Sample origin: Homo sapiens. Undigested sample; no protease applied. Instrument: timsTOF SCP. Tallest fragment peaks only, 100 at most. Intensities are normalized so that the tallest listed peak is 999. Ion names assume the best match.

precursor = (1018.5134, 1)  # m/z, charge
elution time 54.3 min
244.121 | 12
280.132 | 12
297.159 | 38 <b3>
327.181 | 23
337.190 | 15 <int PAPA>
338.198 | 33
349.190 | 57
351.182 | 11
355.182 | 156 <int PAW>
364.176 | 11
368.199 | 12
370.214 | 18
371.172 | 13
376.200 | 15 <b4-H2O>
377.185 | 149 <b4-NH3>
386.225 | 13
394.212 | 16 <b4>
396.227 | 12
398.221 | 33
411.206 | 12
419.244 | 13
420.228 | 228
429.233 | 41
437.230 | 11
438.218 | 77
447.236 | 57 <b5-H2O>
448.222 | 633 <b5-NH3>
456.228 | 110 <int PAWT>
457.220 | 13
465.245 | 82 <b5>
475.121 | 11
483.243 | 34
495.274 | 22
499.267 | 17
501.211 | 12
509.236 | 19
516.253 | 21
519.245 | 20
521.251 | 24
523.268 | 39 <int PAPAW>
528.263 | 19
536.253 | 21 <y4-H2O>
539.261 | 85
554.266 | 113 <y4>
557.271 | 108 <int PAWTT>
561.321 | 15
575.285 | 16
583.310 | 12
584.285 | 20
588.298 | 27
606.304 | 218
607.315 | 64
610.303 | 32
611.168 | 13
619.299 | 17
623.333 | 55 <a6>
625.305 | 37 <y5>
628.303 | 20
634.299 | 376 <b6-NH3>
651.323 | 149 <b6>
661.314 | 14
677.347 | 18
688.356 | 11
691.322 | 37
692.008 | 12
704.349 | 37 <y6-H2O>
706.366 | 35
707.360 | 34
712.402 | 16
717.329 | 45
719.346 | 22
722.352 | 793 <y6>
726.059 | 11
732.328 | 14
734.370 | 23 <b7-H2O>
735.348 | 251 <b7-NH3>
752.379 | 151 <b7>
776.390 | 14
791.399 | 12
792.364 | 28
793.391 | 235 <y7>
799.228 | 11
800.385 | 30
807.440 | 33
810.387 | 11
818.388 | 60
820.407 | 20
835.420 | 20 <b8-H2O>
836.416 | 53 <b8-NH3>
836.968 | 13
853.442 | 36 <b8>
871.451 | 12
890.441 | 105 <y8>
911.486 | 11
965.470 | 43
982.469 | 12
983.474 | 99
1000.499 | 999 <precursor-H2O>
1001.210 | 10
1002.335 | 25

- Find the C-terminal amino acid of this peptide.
  Phenylalanine, symbol F.

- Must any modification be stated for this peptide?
  No, there is none to report.

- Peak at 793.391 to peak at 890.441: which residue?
  The difference is 97.050, which corresponds to proline (P), residue mass 97.053.

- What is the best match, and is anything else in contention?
  QPAPAWTTF, 0.99

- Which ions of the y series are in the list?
  y4, y5, y6, y7 and y8.

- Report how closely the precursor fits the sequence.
  Theoretical m/z = 1018.4993, thus error = +13.9 ppm.

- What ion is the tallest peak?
  The peak at m/z 1000.499 comes from precursor-H2O, that is, the whole peptide after loss of water.